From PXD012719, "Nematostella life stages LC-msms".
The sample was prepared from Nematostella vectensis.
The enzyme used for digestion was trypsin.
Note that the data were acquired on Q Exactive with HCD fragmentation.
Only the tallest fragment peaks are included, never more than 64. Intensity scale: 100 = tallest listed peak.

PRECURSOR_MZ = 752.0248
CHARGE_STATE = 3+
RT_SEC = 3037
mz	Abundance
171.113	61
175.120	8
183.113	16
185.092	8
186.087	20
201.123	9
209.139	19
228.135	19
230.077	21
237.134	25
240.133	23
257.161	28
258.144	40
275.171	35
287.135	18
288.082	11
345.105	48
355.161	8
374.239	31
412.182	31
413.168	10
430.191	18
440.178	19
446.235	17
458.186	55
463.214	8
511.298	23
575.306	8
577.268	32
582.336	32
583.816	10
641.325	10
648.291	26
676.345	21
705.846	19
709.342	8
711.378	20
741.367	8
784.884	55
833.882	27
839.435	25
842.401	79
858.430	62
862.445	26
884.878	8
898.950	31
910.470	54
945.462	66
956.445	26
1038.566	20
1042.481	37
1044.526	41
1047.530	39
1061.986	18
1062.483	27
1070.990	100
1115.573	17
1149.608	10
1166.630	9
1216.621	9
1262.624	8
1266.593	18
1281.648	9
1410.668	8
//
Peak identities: b2 = 171.113 | int. HV-28 = 209.139 | b3 = 228.135 | int. GGD = 230.077 | int. HV = 237.134 | y2-18 = 257.161 | y2-17 = 258.144 | y2 = 275.171 | int. GDD = 288.082 | int. GGDD = 345.105 | y3 = 374.239 | a5 = 430.191 | b5-18 = 440.178 | b5 = 458.186 | y4 = 511.298 | y10-17^2 = 575.306 | y5 = 582.336 | y10^2 = 583.816 | y11^2 = 641.325 | y12^2 = 705.846 | y6 = 711.378 | y13^2 = 741.367 | y14^2 = 784.884 | y15-17^2 = 833.882 | y7 = 839.435 | y15^2 = 842.401 | y16^2 = 898.950 | y8 = 910.470 | y17^2 = 956.445 | y9 = 1038.566 | y19^2 = 1042.481 | y20-18^2 = 1061.986 | y20-17^2 = 1062.483 | y20^2 = 1070.990 | y10-17 = 1149.608 | y10 = 1166.630 | y11 = 1281.648
First choice: IGGDDIDSAEDQKAQEAHVQK
Chance of being right: 0.99
Modified residues: none; Elemental formula: C92H148N28O38; Monoisotopic mass: 2253.0509 Da; Error: +0.7 ppm; Intensity explained: 66%; Backbone bonds with an ion: 19 of 20; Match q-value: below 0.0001; From protein: Sodium/calcium exchanger membrane region domain-containing protein (NEMVEDRAFT_v1g214543, A7SMH8); Measured neutral mass: 2253.053 Da